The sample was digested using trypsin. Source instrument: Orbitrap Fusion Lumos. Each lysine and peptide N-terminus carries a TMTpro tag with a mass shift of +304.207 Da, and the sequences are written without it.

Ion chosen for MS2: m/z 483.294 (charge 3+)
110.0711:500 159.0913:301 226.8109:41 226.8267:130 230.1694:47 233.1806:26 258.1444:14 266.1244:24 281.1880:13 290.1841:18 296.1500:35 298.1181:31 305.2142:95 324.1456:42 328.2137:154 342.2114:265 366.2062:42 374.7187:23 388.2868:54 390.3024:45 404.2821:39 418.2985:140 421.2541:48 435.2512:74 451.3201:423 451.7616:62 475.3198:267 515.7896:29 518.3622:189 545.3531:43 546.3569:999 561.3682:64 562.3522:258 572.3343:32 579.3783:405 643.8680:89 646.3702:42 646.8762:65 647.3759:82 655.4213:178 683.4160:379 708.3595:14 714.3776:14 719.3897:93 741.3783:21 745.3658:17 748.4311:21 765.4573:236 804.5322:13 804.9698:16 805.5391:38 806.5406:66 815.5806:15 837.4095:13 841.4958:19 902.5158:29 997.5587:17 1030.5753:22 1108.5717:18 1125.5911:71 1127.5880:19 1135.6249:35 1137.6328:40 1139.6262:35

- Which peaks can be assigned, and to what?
  m/z 110.0711: H immonium
m/z 159.0913: W immonium
m/z 266.1244: int GAH
m/z 296.1500: int HW-CO
m/z 305.2142: intact tag
m/z 324.1456: int HW
m/z 342.2114: b4++
m/z 374.7187: y3-NH3++
m/z 390.3024: a1+
m/z 418.2985: b1+
m/z 435.2512: b5++
m/z 451.3201: y1+
m/z 451.7616: y4++
m/z 475.3198: b2+
m/z 515.7896: y6++
m/z 518.3622: a3+
m/z 546.3569: b3+
m/z 561.3682: y2-H2O+
m/z 562.3522: y2-NH3+
m/z 579.3783: y2+
m/z 655.4213: a4+
m/z 683.4160: b4+
m/z 748.4311: y3-NH3+
m/z 765.4573: y3+
m/z 902.5158: y4+
m/z 997.5587: b6+
m/z 1030.5753: y6+

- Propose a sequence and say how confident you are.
  IGAHWQK (prob. 0.99)

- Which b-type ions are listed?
  b1, b2, b3, b4, b5 and b6.

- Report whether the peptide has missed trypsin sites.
  Missed cleavages: none.